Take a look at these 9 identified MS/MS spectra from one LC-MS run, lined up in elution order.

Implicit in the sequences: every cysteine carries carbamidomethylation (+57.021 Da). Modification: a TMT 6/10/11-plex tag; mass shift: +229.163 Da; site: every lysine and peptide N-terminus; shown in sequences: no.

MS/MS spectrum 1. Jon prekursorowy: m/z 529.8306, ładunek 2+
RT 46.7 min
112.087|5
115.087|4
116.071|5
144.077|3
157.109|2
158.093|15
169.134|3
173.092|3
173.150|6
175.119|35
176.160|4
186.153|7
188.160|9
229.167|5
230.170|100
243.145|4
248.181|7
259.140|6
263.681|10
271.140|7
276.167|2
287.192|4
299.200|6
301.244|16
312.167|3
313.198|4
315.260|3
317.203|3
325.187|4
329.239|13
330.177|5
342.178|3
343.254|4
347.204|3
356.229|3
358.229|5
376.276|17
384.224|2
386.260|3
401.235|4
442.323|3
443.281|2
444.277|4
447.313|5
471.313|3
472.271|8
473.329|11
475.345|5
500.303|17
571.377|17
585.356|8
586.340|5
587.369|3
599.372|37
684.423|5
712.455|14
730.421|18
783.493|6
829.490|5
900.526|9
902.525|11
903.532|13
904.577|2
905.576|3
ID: VGGGVIATR 99%
Calculated mass: 1057.6447 Da | Residues whose order the peaks leave open: none
Identified fragments: 112.087 (immonium R-NH3) | 157.109 (y1-H2O) | 158.093 (y1-NH3) | 175.119 (y1) | 230.170 (intact tag) | 259.140 (y2-NH3) | 271.140 (int GGGV) | 276.167 (y2) | 301.244 (a1) | 329.239 (b1) | 330.177 (y3-NH3) | 347.204 (y3) | 386.260 (b2) | 443.281 (b3) | 500.303 (b4) | 571.377 (a5) | 599.372 (b5) | 712.455 (b6) | 730.421 (y8) | 783.493 (b7)

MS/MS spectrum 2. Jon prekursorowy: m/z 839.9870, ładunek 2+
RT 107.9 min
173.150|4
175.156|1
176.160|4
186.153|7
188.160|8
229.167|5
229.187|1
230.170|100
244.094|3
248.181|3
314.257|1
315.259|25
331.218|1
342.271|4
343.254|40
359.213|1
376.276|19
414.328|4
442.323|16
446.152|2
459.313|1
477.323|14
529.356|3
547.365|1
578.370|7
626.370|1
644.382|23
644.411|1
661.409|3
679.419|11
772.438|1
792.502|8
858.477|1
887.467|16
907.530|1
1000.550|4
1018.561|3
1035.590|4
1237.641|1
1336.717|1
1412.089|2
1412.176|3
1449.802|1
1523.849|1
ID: IVSDQDITTTK 99%
Calculated mass: 1677.9555 Da | Organism: Emiliania huxleyi | Residues whose order the peaks leave open: none
Identified fragments: 230.170 (intact tag) | 244.094 (int DQ) | 315.259 (a1) | 343.254 (b1) | 376.276 (y1) | 414.328 (a2) | 442.323 (b2) | 446.152 (int SDQD) | 459.313 (y2-H2O) | 477.323 (y2) | 529.356 (b3) | 578.370 (y3) | 626.370 (b4-H2O) | 644.382 (b4) | 661.409 (y4-H2O) | 679.419 (y4) | 772.438 (b5) | 792.502 (y5) | 887.467 (b6) | 907.530 (y6) | 1000.550 (b7) | 1018.561 (y7-NH3) | 1035.590 (y7) | 1237.641 (y9) | 1336.717 (y10)

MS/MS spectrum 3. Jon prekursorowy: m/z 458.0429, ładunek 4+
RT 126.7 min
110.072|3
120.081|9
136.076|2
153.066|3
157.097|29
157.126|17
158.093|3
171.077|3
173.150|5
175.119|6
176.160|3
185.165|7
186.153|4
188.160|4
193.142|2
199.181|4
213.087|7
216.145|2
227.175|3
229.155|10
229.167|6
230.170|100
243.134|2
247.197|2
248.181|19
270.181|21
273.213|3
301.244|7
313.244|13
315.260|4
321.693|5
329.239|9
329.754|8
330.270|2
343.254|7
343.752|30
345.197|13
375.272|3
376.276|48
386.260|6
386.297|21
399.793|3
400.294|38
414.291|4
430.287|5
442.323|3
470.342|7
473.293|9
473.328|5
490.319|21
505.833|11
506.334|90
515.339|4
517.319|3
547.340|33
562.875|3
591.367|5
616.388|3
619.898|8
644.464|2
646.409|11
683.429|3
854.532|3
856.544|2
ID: VKLPDLNTNK 99%
Calculated mass: 1828.1391 Da | Organism: Emiliania huxleyi | Residues whose order the peaks leave open: P4-D5
Identified fragments: 230.170 (intact tag) | 301.244 (a1) | 329.239 (b1) | 343.752 (b2^2) | 376.276 (y1) | 400.294 (b3^2) | 473.293 (y2-NH3) | 490.319 (y2) | 506.334 (b5^2) | 562.875 (b6^2) | 591.367 (y3) | 619.898 (b7^2) | 683.429 (int KLPD)

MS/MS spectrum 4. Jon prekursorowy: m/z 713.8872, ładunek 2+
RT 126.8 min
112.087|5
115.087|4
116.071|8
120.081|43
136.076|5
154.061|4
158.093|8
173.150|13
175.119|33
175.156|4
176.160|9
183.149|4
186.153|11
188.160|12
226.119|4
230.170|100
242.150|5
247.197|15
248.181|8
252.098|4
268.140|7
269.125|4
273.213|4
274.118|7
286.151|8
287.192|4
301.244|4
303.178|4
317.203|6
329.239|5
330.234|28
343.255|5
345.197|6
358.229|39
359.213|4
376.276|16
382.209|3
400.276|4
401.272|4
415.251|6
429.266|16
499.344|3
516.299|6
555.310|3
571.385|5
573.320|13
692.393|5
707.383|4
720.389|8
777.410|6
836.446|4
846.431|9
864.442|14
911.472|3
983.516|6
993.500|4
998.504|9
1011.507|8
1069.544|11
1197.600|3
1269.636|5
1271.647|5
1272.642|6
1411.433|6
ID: QASGFGSFLQR 99%
Calculated mass: 1425.7568 Da | Residues whose order the peaks leave open: none
Identified fragments: 112.087 (immonium R-NH3) | 120.081 (immonium F) | 158.093 (y1-NH3) | 175.119 (y1) | 230.170 (intact tag) | 242.150 (int LQ) | 286.151 (y2-NH3) | 303.178 (y2) | 330.234 (a1) | 358.229 (b1) | 401.272 (a2) | 429.266 (b2) | 516.299 (b3) | 555.310 (b4-H2O) | 573.320 (b4) | 692.393 (a5) | 707.383 (y6) | 720.389 (b5) | 777.410 (b6) | 836.446 (y7-H2O) | 846.431 (b7-H2O) | 864.442 (b7) | 911.472 (y8) | 983.516 (a8) | 993.500 (b8-H2O) | 998.504 (y9) | 1011.507 (b8) | 1069.544 (y10)

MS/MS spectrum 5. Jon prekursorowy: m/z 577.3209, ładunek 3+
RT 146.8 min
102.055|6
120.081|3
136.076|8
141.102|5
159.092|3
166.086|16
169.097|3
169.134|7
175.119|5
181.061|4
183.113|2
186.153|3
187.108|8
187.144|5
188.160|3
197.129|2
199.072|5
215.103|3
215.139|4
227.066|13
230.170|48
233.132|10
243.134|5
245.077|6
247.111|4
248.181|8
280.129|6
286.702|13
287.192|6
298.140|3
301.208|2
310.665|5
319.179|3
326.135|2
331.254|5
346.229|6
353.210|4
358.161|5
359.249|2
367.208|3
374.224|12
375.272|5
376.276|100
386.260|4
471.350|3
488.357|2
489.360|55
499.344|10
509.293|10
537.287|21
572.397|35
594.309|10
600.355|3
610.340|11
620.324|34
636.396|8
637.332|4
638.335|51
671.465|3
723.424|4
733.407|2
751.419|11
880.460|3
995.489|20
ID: GSYTIEDVM[Oxidation]IK 99%
Calculated mass: 1728.9374 Da | Residues whose order the peaks leave open: none
Identified fragments: 102.055 (immonium E) | 136.076 (immonium Y) | 187.108 (int DV-CO) | 187.144 (int TI-CO) | 197.129 (int TI-H2O) | 215.103 (int DV) | 215.139 (int TI) | 227.066 (int ED-H2O) | 230.170 (intact tag) | 243.134 (int IE) | 245.077 (int ED) | 247.111 (int VM[Oxidation]) | 287.192 (b1) | 346.229 (a2) | 358.161 (int IED) | 359.249 (y1-NH3) | 374.224 (b2) | 376.276 (y1) | 471.350 (y2-H2O) | 489.360 (y2) | 509.293 (a3) | 537.287 (b3) | 572.397 (y3-CH4SO) | 610.340 (a4) | 620.324 (b4-H2O) | 636.396 (y3) | 638.335 (b4) | 671.465 (y4-CH4SO) | 723.424 (a5) | 733.407 (b5-H2O) | 751.419 (b5) | 880.460 (b6) | 995.489 (b7)

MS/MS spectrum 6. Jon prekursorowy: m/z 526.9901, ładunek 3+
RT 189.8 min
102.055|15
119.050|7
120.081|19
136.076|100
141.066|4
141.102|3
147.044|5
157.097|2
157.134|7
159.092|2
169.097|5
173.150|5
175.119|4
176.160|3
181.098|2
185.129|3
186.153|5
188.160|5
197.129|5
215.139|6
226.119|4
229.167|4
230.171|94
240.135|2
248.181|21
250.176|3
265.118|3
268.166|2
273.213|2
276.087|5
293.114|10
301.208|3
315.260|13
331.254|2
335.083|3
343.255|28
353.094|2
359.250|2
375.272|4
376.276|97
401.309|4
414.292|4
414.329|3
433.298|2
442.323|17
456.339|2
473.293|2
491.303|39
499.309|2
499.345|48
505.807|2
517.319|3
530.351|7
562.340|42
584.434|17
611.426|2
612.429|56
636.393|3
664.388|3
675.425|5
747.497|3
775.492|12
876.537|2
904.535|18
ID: LVGLYEIADK 99%
Calculated mass: 1577.9434 Da | Organism: Emiliania huxleyi | Residues whose order the peaks leave open: none
Identified fragments: 102.055 (immonium E) | 136.076 (immonium Y) | 157.097 (int VG) | 157.134 (int IA-CO) | 185.129 (int IA) | 230.171 (intact tag) | 265.118 (int YE-CO) | 293.114 (int YE) | 315.260 (a1) | 343.255 (b1) | 359.250 (y1-NH3) | 376.276 (y1) | 414.329 (a2) | 442.323 (b2) | 473.293 (y2-H2O) | 491.303 (y2) | 499.345 (b3) | 562.340 (y3) | 584.434 (a4) | 612.429 (b4) | 675.425 (y4) | 747.497 (a5) | 775.492 (b5) | 876.537 (a6) | 904.535 (b6)

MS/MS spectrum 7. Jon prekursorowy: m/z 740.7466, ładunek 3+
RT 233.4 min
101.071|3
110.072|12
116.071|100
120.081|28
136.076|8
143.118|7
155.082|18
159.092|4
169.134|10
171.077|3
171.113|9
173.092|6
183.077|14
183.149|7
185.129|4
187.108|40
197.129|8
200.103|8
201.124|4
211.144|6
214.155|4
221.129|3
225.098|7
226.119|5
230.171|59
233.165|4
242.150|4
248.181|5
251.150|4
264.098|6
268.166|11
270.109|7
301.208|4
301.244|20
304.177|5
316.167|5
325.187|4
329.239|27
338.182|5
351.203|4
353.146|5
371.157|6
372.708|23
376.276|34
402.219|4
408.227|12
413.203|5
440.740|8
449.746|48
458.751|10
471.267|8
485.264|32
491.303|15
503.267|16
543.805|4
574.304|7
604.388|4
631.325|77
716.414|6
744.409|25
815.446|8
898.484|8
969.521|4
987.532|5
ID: ASDAGLATAVAQIVQSHLAAP 90%
Calculated mass: 2219.2113 Da | Residues whose order the peaks leave open: S2-D3, T8-A9, V10-A19
Identified fragments: 101.071 (immonium Q) | 110.072 (immonium H) | 116.071 (y1) | 187.108 (y2) | 230.171 (intact tag) | 242.150 (int AGL) | 301.208 (b1) | 338.182 (int SHL) | 503.267 (b3) | 574.304 (b4) | 631.325 (b5) | 716.414 (a6) | 744.409 (b6) | 815.446 (b7) | 898.484 (b8-H2O) | 969.521 (b9-H2O) | 987.532 (b9)

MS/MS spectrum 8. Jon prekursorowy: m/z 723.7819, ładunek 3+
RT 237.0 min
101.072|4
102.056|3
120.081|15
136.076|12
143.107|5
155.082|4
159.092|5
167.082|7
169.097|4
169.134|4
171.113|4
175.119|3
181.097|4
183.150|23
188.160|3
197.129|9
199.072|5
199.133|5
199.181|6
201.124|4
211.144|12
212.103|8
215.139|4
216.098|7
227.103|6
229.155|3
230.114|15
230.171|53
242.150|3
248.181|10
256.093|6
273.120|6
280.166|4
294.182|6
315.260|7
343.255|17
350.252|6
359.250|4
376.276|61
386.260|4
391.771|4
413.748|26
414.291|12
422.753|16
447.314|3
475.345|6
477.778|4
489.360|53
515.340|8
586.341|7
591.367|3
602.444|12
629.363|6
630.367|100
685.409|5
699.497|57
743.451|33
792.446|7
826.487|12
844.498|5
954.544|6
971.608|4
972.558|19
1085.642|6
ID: IATDITQLIGNTPLLK 99%
Calculated mass: 2168.3186 Da | Residues whose order the peaks leave open: G10-T12
Identified fragments: 101.072 (immonium Q) | 171.113 (int IG) | 183.150 (int PL-CO) | 197.129 (int IT-H2O) | 211.144 (int PL) | 212.103 (int TQ-H2O) | 215.139 (int IT) | 216.098 (int NT) | 230.114 (int TQ) | 230.171 (intact tag) | 242.150 (int QL) | 273.120 (int GNT) | 315.260 (a1) | 343.255 (b1) | 350.252 (y4^2) | 359.250 (y1-NH3) | 376.276 (y1) | 391.771 (y5-H2O^2) | 414.291 (b2) | 489.360 (y2) | 515.340 (b3) | 602.444 (y3) | 630.367 (b4) | 699.497 (y4) | 743.451 (b5) | 826.487 (b6-H2O) | 844.498 (b6) | 954.544 (b7-H2O) | 971.608 (y7) | 972.558 (b7) | 1085.642 (b8)

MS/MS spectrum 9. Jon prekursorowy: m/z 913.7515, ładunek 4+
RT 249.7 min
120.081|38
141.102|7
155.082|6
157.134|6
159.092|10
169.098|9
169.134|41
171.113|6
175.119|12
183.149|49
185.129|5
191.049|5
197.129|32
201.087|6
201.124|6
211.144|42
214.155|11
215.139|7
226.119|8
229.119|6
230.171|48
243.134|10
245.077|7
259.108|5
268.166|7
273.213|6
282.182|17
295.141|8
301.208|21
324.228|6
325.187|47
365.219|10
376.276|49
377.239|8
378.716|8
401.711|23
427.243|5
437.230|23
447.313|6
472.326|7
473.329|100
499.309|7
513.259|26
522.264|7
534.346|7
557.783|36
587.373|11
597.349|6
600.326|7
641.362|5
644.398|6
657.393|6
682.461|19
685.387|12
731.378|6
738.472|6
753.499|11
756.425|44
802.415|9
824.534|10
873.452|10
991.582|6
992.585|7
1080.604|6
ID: APTWAPVQLPLATEAPILFDIEFDEANPK 90%
Calculated mass: 3650.9642 Da | Residues whose order the peaks leave open: P2-T3, P6-Q8, L9-A26
Identified fragments: 120.081 (immonium F) | 159.092 (immonium W) | 230.171 (intact tag) | 268.166 (int APV) | 273.213 (a1) | 282.182 (int PLA) | 301.208 (b1) | 324.228 (int LPL) | 325.187 (int PVQ) | 376.276 (y1) | 473.329 (y2) | 499.309 (b3) | 587.373 (y3) | 657.393 (a4) | 685.387 (b4) | 756.425 (b5) | 1080.604 (b8)

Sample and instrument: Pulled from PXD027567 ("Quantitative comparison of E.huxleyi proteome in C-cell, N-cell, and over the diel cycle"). The sample comes from Emiliania huxleyi. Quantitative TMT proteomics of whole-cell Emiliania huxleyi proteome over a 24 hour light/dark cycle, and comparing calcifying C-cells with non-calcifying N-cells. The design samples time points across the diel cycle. The digest was prepared with trypsin. MS2 spectra: HCD, acquired on Q Exactive HF.